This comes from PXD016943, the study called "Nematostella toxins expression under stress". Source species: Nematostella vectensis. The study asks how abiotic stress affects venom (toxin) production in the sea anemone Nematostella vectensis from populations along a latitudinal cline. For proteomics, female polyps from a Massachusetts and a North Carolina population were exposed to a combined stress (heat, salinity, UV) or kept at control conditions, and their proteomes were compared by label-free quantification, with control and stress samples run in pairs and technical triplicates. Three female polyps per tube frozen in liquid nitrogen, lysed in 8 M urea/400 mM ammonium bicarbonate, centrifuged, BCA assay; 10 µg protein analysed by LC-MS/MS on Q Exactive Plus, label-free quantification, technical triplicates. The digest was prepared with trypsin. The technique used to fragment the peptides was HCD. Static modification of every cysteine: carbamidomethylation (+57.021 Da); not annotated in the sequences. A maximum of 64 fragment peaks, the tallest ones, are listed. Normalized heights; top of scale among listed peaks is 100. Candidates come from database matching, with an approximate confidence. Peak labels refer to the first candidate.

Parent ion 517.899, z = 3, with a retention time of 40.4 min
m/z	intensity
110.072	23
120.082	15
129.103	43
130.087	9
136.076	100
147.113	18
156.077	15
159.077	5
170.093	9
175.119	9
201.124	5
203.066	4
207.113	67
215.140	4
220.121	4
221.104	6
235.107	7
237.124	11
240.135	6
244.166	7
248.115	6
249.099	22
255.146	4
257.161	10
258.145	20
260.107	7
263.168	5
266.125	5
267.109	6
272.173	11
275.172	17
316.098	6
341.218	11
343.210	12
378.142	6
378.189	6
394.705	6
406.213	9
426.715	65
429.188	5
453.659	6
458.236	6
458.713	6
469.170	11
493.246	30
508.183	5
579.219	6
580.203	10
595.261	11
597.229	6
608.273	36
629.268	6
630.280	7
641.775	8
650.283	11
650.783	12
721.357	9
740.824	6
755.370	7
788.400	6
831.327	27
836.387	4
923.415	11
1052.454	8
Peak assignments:
  147.113 y_1
  275.172 y_2
  406.213 y_3
  493.246 y_4
  608.273 y_5
  721.357 y_6
  836.387 y_7
  923.415 y_8
  1052.454 y_9
  595.261 y_10²⁺
  740.824 y_12²⁺
  235.107 b_2
  629.268 b_5
  831.327 b_7
  129.103 y_1-H2O
  130.087 y_1-NH3
  257.161 y_2-H2O
  258.145 y_2-NH3
  650.283 y_11-H2O²⁺
  650.783 y_11-NH3²⁺
  207.113 a_2
  203.066 internal SD
  249.099 internal HE-H2O
  260.107 internal MQ
  266.125 internal QH
  267.109 internal HE
  429.188 internal YQH
  469.170 internal HESD
  110.072 immonium H
  136.076 immonium Y
Hits: {"AYQHESDLDSMQK": "99%"}
Molecular formula: C64H98N18O25S; Share of listed intensity explained: 64%; Bonds covered: 12 of 12; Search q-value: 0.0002; Protein: Tropomyosin (NEMVEDRAFT_v1g109978, A7S9G3); Location: 36-48; Measured neutral mass: 1550.675 Da